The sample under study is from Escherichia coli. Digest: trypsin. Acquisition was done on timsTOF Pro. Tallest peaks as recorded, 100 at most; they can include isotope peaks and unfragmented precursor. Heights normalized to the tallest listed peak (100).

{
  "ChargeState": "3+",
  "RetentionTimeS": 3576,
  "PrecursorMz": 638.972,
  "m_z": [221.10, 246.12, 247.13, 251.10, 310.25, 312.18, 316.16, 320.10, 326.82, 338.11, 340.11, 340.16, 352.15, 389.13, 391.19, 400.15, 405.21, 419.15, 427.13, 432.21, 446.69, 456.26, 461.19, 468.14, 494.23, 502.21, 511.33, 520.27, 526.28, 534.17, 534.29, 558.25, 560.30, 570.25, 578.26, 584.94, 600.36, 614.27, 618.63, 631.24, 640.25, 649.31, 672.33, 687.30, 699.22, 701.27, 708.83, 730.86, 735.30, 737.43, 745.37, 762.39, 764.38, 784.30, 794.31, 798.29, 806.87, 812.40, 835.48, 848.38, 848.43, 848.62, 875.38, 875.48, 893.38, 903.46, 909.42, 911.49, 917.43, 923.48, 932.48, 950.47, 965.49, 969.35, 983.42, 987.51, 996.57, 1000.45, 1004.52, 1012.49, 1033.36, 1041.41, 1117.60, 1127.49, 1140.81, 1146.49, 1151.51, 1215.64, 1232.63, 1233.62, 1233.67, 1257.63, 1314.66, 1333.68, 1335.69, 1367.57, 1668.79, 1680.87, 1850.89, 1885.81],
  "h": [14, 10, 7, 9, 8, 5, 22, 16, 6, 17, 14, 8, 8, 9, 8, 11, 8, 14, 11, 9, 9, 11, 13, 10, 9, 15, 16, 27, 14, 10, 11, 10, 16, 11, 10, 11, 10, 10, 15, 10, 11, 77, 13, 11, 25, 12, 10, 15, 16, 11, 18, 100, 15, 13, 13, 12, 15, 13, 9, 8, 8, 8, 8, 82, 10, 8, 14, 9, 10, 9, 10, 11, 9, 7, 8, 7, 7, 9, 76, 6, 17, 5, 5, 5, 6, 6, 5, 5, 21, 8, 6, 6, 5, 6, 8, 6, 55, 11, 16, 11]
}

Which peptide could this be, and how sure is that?
VM[Oxidation]GDYTDIEIIEAHHR
Confidence in the match: firm

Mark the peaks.
mz,ion
312.18,y2+
316.16,y5-H2O++
419.15,b4+
432.21,y3-NH3+
520.27,y4+
649.31,y5+
745.37,y6-NH3+
762.39,y6+
798.29,b7+
875.48,y7+
893.38,b8-H2O+
987.51,y8-NH3+
1004.52,y8+
1117.60,y9+
1232.63,y10+
1233.62,y10+ isotope
1333.68,y11+
1668.79,y14+